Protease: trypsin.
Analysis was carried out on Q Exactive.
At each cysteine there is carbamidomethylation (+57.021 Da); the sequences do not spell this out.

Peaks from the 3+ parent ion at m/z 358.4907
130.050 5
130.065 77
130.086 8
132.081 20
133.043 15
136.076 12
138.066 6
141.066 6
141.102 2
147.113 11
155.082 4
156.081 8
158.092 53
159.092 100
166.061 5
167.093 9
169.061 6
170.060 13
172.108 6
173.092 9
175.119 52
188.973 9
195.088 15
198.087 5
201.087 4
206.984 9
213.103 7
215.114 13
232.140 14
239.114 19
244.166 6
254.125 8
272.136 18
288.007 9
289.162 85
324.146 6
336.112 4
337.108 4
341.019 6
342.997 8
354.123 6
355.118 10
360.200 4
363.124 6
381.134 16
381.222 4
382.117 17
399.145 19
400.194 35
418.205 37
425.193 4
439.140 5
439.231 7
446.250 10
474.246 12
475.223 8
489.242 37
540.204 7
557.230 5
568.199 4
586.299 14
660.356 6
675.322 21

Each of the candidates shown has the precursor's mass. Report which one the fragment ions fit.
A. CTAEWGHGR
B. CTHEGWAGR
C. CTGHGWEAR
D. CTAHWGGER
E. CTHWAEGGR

Candidate E: CTHWAEGGR. In terms of matched b and y ions, the counts are 2 for A, 4 for B, 1 for C, 2 for D and 7 for E.

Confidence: 99%
Annotated peaks:
133.04: a1
158.09: y1-NH3
159.09: imm W
173.09: int(AE-CO)
175.12: y1
201.09: int(AE)
215.11: y2-NH3
232.14: y2
239.11: int(TH)
272.14: y3-NH3
289.16: y3
324.15: int(HW)
381.13: b3-H2O
399.15: b3
400.19: y4-H2O
418.21: y4
425.19: int(THW)
489.24: y5
675.32: y6